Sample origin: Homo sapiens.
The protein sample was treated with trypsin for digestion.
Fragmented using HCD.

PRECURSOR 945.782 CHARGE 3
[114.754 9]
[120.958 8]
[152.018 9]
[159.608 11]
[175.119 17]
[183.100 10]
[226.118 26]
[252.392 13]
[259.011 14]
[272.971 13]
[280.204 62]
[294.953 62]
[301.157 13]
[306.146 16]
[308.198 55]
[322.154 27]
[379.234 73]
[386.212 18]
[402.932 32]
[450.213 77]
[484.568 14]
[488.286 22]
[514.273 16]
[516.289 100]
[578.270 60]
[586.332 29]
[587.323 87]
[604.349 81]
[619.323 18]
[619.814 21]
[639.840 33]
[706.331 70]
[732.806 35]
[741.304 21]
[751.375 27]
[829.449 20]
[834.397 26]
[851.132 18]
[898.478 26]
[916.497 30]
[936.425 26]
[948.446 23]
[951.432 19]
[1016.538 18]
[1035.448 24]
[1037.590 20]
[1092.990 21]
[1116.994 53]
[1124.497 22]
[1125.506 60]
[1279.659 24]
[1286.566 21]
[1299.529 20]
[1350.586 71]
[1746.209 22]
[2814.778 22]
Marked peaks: 516.289 is b5-NH3; 587.323 is b6-NH3; 604.349 is b6; 450.213 is y3; 379.234 is int PPLA; 1350.586 is y12; 706.331 is y5; 578.270 is y4; 308.198 is int PPL; 732.806 is y13-NH3(2+); 916.497 is b9; 586.332 is b6-H2O; 322.154 is y2; 898.478 is b9-H2O; 834.397 is y6; 226.118 is b2; 1035.448 is y8; 948.446 is y7; 741.304 is y13(2+); 829.449 is b8; 951.432 is y18-H2O(2+); 386.212 is y3-CH4SO; 175.119 is y1; 514.273 is y4-CH4SO; 306.146 is b3-NH3
Rank 1: QPPPLAPQSPQGGVMGGSNSNQQQQM(ox)R
Probability correct: 0.99
Elemental formula: C115H187N39O41S2; Matched intensity: 59%; From protein: Transcriptional coactivator YAP1 (YAP1, P46937); Organism: Homo sapiens; Residues whose order the peaks leave open: Q1-P2, P3-A6, P7-Q8, P10-V14, G16-N19